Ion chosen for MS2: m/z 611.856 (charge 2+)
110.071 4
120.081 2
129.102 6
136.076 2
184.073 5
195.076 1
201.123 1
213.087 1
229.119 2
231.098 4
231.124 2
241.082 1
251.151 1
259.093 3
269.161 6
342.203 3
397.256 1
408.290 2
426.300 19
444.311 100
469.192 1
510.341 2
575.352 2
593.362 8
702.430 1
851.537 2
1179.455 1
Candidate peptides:
1. EEIDLLIKHL (very likely)
Mods: none | Chemical formula: C56H95N13O17 | Theoretical neutral mass: 1221.6969 Da | Cleavages seen: 5 of 9 | From protein: Mitogen-activated protein kinase kinase kinase 8 (MAP3K8, P41279) | Precursor neutral mass: 1221.697 Da
Fragment assignments:
110.071 4 imm(H)
120.081 2 n/a
129.102 6 n/a
136.076 2 n/a
184.073 5 n/a
195.076 1 n/a
201.123 1 n/a
213.087 1 n/a
229.119 2 n/a
231.098 4 a2
231.124 2 n/a
241.082 1 b2-H2O
251.151 1 y2-H2O
259.093 3 b2
269.161 6 y2
342.203 3 n/a
397.256 1 y3
408.290 2 n/a
426.300 19 n/a
444.311 100 n/a
469.192 1 b4-H2O
510.341 2 y4
575.352 2 n/a
593.362 8 n/a
702.430 1 n/a
851.537 2 y7
1179.455 1 n/a

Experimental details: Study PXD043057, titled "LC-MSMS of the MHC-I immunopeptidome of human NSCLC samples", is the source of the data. Sample source (organism): Homo sapiens. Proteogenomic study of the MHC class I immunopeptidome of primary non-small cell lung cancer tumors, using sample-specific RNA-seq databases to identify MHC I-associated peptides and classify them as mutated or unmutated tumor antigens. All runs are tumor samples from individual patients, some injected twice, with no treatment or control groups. Recorded for this sample: material: lung tumor tissue; clinical group: non-small cell lung carcinoma; extract: MHC class I immunoprecipitation (W6/32), eluted peptides. These peptides were analyzed without prior protease digestion. Recorded on orbitrap.